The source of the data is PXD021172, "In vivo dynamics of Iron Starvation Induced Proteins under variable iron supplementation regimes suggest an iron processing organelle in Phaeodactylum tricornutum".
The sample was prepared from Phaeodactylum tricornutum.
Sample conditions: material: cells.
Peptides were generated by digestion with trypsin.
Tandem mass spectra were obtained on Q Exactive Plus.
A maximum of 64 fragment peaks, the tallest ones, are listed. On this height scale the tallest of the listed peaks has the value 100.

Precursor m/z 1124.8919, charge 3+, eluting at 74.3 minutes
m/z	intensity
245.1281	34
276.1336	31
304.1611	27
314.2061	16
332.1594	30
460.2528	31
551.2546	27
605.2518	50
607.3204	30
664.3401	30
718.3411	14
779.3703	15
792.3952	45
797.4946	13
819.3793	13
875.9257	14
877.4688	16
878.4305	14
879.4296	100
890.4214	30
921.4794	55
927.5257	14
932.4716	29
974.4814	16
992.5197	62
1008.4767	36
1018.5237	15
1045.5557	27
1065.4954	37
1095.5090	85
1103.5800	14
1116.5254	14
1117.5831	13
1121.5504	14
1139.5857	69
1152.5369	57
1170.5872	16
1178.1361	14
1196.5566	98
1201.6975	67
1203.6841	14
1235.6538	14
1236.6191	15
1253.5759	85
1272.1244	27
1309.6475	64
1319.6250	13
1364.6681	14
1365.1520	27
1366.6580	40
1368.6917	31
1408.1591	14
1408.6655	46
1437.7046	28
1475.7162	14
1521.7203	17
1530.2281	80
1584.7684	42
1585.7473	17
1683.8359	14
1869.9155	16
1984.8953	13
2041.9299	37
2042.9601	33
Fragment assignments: PF internal at 245.1281; FQ internal at 276.1336; y2 at 304.1611; b3 at 314.2061; PFS internal at 332.1594; y4 at 460.2528; y5 at 607.3204; y6-NH3 at 718.3411; y7 at 792.3952; y8 at 879.4296; y9 at 1008.4767; y10 at 1095.5090; b21(2+) at 1139.5857; y11 at 1196.5566; y12 at 1309.6475; b25(2+) at 1319.6250; y25(2+) at 1364.6681; y26(2+) at 1408.1591; y26(2+) iso1 at 1408.6655; y13 at 1437.7046; y28-NH3(2+) at 1521.7203; y28(2+) at 1530.2281; y14 at 1584.7684; y15 at 1683.8359; y16 at 1869.9155; y17 at 1984.8953; y18 at 2041.9299
Sequence: TLVPFSASDITAKGDE(+57.02)VFQLTSESGQFGVER
ID confidence: long shot, 35%
Alternatives: TLVPFSASDITAKGD(+57.02)EVFQLTSESGQFGVER, long shot, 30%; TLVPFSASD(+57.02)ITAKGDEVFQLTSESGQFGVER, long shot, 15%
These differ only in where the modification sits.
From protein: ATP synthase gamma chain, chloroplastic (ATPC, Q41075)
Location: 243-273
Species: Phaeodactylum tricornutum